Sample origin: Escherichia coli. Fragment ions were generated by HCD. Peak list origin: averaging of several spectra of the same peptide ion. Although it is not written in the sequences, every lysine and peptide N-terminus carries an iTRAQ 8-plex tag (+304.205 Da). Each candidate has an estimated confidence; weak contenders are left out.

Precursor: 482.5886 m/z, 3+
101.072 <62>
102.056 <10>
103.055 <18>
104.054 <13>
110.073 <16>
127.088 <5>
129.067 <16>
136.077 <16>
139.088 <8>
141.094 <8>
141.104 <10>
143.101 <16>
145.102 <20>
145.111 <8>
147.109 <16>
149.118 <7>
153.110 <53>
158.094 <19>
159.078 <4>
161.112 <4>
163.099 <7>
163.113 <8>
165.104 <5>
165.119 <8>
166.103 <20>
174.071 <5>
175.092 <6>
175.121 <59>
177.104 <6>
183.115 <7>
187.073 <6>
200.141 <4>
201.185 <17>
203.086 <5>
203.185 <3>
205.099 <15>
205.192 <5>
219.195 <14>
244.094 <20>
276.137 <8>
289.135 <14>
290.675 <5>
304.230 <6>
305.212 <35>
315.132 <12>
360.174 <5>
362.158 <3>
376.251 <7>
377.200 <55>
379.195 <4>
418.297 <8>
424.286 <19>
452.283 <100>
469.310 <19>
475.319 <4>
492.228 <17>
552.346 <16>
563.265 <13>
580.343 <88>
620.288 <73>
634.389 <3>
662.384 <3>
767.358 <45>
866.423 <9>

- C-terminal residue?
  R, arginine.

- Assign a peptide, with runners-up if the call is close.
  FQVFGADAMR (near certain, 99%)

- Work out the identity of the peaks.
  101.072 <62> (immonium Q)
102.056 <10> (?)
103.055 <18> (?)
104.054 <13> (immonium M)
110.073 <16> (?)
127.088 <5> (?)
129.067 <16> (internal GA)
136.077 <16> (?)
139.088 <8> (?)
141.094 <8> (?)
141.104 <10> (?)
143.101 <16> (?)
145.102 <20> (?)
145.111 <8> (?)
147.109 <16> (?)
149.118 <7> (?)
153.110 <53> (?)
158.094 <19> (y1-NH3)
159.078 <4> (internal AD-CO)
161.112 <4> (?)
163.099 <7> (?)
163.113 <8> (?)
165.104 <5> (?)
165.119 <8> (?)
166.103 <20> (?)
174.071 <5> (?)
175.092 <6> (internal AM-CO)
175.121 <59> (y1)
177.104 <6> (internal FG-CO)
183.115 <7> (?)
187.073 <6> (internal AD)
200.141 <4> (?)
201.185 <17> (?)
203.086 <5> (internal AM)
203.185 <3> (?)
205.099 <15> (internal FG)
205.192 <5> (?)
219.195 <14> (?)
244.094 <20> (internal GAD)
276.137 <8> (internal FGA)
289.135 <14> (y2-NH3)
290.675 <5> (?)
304.230 <6> (?)
305.212 <35> (cleaved tag)
315.132 <12> (internal GADA)
360.174 <5> (y3-NH3)
362.158 <3> (?)
376.251 <7> (?)
377.200 <55> (y3)
379.195 <4> (?)
418.297 <8> (?)
424.286 <19> (a1)
452.283 <100> (b1)
469.310 <19> (?)
475.319 <4> (?)
492.228 <17> (y4)
552.346 <16> (a2)
563.265 <13> (y5)
580.343 <88> (b2)
620.288 <73> (y6)
634.389 <3> (?)
662.384 <3> (b3-NH3)
767.358 <45> (y7)
866.423 <9> (y8)